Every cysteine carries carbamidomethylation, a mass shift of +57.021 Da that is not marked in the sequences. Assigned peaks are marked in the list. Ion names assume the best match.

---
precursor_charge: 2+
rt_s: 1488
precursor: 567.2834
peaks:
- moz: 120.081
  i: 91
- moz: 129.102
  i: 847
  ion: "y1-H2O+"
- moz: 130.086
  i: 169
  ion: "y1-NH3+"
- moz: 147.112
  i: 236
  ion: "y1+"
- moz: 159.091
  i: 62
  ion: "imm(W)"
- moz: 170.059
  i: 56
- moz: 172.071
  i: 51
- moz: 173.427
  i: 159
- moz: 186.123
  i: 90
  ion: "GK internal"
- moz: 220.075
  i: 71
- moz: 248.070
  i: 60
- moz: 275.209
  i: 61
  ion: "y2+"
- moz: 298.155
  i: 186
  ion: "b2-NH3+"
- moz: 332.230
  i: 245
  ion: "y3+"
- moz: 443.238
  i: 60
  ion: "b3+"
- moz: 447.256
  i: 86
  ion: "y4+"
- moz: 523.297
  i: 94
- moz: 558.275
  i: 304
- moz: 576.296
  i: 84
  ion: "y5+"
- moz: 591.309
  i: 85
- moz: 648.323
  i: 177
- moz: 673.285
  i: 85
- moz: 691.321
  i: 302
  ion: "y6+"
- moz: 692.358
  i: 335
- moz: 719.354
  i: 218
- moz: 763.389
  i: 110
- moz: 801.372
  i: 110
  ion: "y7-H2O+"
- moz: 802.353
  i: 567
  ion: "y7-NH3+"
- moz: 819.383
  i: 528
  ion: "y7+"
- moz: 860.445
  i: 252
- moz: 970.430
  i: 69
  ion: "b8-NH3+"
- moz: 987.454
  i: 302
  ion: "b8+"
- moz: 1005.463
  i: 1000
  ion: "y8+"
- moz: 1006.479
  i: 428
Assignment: KWQDEDGKK [high]
Calculated mass: 1132.5513 Da | Precursor error: +0.8 ppm | Intensity explained: 66% | Bonds covered: 8 of 8 | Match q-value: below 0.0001 | Protein match: Large ribosomal subunit protein uL3 (RPL3, P39023) | Residues whose order the peaks leave open: none
Apparently also in the isolation window: GNTPATGTTQGK/2 at m/z 566.78, with b2+ = 172.071; y6+ = 591.309; y7+ = 692.358; y8+ = 763.389; y9+ = 860.445

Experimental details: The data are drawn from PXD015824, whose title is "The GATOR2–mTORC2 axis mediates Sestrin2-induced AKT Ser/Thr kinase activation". This one is from Homo sapiens. Recorded for this sample: strain: HepG2; material: cell lysate; extract: anti-Flag pull-down; time: 24 h after adenovirus. Enzyme used for proteolysis: trypsin. Run on Orbitrap Fusion, fragmented with HCD.